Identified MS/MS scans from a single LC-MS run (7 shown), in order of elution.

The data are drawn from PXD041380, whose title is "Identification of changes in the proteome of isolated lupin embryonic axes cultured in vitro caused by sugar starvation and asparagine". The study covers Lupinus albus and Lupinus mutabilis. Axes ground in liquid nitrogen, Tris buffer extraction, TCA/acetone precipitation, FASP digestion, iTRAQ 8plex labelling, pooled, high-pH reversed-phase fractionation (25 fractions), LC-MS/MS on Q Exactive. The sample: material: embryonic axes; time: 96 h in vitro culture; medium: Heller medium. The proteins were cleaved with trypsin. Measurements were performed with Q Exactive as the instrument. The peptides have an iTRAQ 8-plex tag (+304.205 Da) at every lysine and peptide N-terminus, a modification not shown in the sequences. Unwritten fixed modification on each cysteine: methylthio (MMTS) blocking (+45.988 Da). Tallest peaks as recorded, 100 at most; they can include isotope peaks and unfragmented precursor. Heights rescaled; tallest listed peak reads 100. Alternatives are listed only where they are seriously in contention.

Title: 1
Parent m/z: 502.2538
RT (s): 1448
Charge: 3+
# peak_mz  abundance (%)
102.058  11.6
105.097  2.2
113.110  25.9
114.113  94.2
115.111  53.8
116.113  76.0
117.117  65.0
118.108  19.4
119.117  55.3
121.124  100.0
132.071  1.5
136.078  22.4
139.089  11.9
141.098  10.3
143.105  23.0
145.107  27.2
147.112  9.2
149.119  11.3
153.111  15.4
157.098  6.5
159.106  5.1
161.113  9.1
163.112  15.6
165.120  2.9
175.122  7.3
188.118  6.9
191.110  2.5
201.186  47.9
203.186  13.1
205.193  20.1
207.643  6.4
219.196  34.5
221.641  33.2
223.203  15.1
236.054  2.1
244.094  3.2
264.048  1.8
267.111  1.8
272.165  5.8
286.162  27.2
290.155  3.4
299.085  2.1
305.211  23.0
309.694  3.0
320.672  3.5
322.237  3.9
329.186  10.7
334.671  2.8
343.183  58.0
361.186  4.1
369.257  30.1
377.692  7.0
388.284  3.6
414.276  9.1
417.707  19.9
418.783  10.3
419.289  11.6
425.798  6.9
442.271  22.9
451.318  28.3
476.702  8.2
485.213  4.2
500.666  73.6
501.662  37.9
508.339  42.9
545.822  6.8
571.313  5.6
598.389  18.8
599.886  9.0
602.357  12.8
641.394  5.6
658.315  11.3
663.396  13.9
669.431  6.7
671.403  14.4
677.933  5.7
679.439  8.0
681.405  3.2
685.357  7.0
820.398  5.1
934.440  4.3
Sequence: HENCYGK (99%)
Peaks accounted for:
tag reporter	113.11
tag reporter	114.11
tag reporter	115.11
tag reporter	116.11
tag reporter	117.12
tag reporter	118.11
tag reporter	119.12
b1^2+	221.64
b2^2+	286.16
intact tag	305.21
b3-NH3^2+	334.67
b3^2+	343.18
a1	414.28
b1	442.27
y1	451.32
y2	508.34
b2	571.31
y3	671.40
b3	685.36
y4	820.40
y5	934.44

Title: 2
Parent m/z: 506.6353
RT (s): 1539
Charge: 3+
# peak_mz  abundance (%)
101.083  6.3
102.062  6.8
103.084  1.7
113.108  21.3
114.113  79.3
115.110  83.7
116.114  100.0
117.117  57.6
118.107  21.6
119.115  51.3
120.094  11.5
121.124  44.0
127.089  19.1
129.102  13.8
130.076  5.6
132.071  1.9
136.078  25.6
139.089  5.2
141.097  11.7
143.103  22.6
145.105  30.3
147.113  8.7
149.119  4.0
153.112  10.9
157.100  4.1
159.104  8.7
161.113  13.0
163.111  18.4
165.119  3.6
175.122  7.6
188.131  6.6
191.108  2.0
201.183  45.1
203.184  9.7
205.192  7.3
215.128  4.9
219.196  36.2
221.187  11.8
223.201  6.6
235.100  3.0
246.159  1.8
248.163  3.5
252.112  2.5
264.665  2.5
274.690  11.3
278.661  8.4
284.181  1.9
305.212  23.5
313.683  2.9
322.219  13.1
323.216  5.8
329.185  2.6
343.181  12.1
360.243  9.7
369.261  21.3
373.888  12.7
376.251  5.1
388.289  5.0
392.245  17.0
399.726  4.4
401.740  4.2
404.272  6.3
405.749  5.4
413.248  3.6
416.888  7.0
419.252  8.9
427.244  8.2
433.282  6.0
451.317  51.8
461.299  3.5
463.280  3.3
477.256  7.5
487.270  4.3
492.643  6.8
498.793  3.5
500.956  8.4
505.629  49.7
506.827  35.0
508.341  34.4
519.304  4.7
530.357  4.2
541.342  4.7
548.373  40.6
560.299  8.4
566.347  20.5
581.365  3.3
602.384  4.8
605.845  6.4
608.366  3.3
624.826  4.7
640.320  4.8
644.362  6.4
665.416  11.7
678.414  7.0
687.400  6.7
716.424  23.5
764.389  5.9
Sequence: SPINHVDK (99%)
Peaks accounted for:
tag reporter	113.11
tag reporter	114.11
tag reporter	115.11
tag reporter	116.11
tag reporter	117.12
tag reporter	118.11
tag reporter	119.12
intact tag	305.21
b1	392.25
y4^2+	401.74
b5^2+	427.24
y1	451.32
a2	461.30
prec-NH3^3+	500.96
y2	566.35
b3	602.38
y3	665.42
b4	716.42

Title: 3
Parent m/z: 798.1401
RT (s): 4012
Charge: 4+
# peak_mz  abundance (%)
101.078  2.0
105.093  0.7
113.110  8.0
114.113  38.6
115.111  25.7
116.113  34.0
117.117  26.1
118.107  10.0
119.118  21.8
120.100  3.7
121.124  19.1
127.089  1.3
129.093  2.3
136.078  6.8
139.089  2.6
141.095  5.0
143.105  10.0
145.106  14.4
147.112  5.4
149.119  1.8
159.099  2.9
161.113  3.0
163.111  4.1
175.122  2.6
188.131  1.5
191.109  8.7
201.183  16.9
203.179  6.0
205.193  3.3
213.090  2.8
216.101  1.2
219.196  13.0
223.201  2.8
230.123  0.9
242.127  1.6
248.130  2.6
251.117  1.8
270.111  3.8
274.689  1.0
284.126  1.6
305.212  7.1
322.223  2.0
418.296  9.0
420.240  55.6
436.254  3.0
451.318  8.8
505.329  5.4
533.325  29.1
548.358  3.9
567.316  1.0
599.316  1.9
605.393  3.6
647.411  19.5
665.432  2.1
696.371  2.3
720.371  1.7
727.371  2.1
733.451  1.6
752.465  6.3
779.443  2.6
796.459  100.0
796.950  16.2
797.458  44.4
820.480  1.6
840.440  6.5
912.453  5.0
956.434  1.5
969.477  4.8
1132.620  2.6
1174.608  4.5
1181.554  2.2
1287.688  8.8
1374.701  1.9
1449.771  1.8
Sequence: MYQGGAGPDVGGAADYADAPSGGSGAGPK (90%)
Peaks accounted for:
tag reporter	113.11
tag reporter	114.11
tag reporter	115.11
tag reporter	116.11
tag reporter	117.12
tag reporter	118.11
tag reporter	119.12
immonium Y	136.08
y2^2+	274.69
intact tag	305.21
b1	436.25
y1	451.32
b2	599.32
y3	605.39
b3	727.37
y5	733.45
y6	820.48
b6	912.45
b7	969.48
b9	1181.55

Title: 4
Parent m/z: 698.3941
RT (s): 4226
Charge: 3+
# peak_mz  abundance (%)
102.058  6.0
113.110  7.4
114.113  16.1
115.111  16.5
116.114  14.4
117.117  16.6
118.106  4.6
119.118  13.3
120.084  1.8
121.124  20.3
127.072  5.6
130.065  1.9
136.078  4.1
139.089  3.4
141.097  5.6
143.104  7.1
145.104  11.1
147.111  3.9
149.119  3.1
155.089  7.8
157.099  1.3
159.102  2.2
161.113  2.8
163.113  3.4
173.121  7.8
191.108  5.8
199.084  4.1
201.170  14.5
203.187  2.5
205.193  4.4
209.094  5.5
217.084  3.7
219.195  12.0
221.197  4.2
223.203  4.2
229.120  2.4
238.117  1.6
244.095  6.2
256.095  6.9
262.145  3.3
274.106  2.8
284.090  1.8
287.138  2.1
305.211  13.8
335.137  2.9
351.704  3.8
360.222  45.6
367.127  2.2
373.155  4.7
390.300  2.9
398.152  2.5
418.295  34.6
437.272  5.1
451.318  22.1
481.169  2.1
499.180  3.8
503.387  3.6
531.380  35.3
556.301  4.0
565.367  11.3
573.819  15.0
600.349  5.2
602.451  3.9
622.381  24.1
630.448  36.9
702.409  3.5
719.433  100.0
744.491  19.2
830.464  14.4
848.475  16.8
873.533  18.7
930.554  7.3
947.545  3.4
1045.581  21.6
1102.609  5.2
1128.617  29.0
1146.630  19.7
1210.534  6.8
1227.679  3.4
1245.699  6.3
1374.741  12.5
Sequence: LLVNEGDTVEPGNK (99%)
Peaks accounted for:
tag reporter	113.11
tag reporter	114.11
tag reporter	115.11
tag reporter	116.11
tag reporter	117.12
tag reporter	118.11
tag reporter	119.12
int VE	229.12
intact tag	305.21
y4-NH3^2+	351.70
y4^2+	360.22
a1	390.30
b1	418.30
y1	451.32
a2	503.39
b2	531.38
a3	602.45
y3	622.38
b3	630.45
y4-NH3	702.41
y4	719.43
b4	744.49
y5-H2O	830.46
y5	848.48
b5	873.53
b6	930.55
y6	947.55
b7	1045.58
b8-H2O	1128.62
b8	1146.63
b9-H2O	1227.68
b9	1245.70
b10	1374.74

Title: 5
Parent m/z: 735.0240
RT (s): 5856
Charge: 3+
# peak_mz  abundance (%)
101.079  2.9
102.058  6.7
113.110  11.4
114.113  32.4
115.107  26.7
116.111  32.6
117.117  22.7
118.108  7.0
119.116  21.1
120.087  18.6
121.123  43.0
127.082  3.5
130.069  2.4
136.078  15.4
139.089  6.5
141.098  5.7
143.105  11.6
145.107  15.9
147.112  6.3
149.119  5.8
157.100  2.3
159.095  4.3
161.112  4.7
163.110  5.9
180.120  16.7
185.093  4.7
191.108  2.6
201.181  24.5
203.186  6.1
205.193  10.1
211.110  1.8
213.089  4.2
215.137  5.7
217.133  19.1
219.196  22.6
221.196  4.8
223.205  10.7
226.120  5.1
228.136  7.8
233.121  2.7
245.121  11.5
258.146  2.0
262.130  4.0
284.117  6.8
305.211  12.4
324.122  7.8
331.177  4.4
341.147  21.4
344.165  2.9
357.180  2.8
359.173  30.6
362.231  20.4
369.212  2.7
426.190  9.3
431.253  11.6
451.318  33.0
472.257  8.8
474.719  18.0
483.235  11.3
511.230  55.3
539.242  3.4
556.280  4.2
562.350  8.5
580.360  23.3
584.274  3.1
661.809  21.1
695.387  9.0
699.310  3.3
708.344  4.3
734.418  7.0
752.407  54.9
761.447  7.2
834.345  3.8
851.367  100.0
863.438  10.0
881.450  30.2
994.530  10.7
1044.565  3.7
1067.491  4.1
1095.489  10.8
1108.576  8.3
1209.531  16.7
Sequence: GCPQDPFNLEGDEK (99%)
Peaks accounted for:
tag reporter	113.11
tag reporter	114.11
tag reporter	115.11
tag reporter	116.11
tag reporter	117.12
tag reporter	118.11
tag reporter	119.12
tag reporter	121.12
int PQ	226.12
intact tag	305.21
int PQD	341.15
int PFN	359.17
b1	362.23
y1	451.32
int PFNL	472.26
a2	483.24
b2	511.23
y2-H2O	562.35
y2	580.36
y3	695.39
int PQDPFN	699.31
y4	752.41
b5-NH3	834.35
b5	851.37
y5-H2O	863.44
y5	881.45
y6	994.53
a7	1067.49
b7	1095.49
y7	1108.58
b8	1209.53

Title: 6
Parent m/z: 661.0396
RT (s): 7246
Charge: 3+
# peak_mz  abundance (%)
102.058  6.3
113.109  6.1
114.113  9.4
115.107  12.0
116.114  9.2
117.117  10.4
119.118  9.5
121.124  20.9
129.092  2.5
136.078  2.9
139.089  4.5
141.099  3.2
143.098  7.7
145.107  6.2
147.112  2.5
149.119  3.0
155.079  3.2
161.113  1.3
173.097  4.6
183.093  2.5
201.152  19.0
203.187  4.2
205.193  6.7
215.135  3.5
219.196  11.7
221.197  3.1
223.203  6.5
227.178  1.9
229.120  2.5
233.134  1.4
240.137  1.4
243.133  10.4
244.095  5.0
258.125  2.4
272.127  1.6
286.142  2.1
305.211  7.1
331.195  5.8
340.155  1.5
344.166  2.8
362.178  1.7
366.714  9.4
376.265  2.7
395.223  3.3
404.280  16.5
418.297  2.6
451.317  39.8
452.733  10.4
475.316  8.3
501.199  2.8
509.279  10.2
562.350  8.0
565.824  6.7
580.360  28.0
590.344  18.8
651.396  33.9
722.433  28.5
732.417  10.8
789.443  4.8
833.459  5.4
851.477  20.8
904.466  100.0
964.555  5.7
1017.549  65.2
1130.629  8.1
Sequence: VADAAGDLLEAAEK (99%)
Peaks accounted for:
tag reporter	113.11
tag reporter	114.11
tag reporter	115.11
tag reporter	116.11
tag reporter	117.12
tag reporter	119.12
int DL	229.12
int LE	243.13
int AGD	244.10
intact tag	305.21
b1	404.28
y1	451.32
b2	475.32
a3	562.35
y2	580.36
b3	590.34
y3	651.40
y4	722.43
b5	732.42
b6	789.44
y5-H2O	833.46
y5	851.48
b7	904.47
y6	964.56
b8	1017.55
b9	1130.63

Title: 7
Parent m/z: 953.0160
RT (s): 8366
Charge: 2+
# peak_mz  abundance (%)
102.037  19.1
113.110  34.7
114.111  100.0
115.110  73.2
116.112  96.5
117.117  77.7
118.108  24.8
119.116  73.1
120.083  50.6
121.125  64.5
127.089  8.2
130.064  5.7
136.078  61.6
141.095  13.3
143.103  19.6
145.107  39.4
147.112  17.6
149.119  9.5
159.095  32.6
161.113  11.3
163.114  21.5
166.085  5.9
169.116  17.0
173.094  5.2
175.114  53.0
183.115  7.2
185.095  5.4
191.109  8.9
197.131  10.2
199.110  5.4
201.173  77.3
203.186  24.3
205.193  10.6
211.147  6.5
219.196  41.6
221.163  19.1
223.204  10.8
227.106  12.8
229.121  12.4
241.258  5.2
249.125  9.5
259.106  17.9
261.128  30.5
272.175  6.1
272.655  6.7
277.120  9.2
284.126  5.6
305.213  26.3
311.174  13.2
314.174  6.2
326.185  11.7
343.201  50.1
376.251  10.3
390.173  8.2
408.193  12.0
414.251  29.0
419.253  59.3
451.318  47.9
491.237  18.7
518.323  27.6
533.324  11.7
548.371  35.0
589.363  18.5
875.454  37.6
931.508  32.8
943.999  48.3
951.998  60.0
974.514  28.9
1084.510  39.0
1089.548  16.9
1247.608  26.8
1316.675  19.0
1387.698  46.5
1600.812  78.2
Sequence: NVANLDVELTVEER (90%)
Peaks accounted for:
tag reporter	113.11
tag reporter	114.11
tag reporter	115.11
tag reporter	116.11
tag reporter	117.12
tag reporter	118.11
tag reporter	119.12
intact tag	305.21
b1	419.25
b2	518.32
b3	589.36
y7	875.45
b6	931.51
prec-H2O^2+	944.00
y8	974.51
y9	1089.55
y11	1316.68
y12	1387.70